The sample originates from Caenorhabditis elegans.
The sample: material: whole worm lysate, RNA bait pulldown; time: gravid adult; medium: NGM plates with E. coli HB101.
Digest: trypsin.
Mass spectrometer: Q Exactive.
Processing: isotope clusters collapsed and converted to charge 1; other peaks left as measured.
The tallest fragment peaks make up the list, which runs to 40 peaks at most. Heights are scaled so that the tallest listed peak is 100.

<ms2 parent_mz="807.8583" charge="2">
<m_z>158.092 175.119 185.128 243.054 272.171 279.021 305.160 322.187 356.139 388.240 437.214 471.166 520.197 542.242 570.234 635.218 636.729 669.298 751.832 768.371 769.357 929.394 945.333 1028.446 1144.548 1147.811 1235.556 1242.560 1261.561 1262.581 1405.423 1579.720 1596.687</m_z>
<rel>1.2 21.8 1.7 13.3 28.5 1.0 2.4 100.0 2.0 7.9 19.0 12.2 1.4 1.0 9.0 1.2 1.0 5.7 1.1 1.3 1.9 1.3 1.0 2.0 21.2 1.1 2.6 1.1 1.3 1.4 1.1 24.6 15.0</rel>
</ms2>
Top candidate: SMHDTANANPTHYR
Confidence: 0.60
Other candidates: nothing close
Neutral mass: 1613.702 Da
Labelled peaks: 175.12 = y1, 1144.55 = y10, 356.14 = b3, 471.17 = b4, 158.09 = y1-NH3, 1242.56 = y11-NH3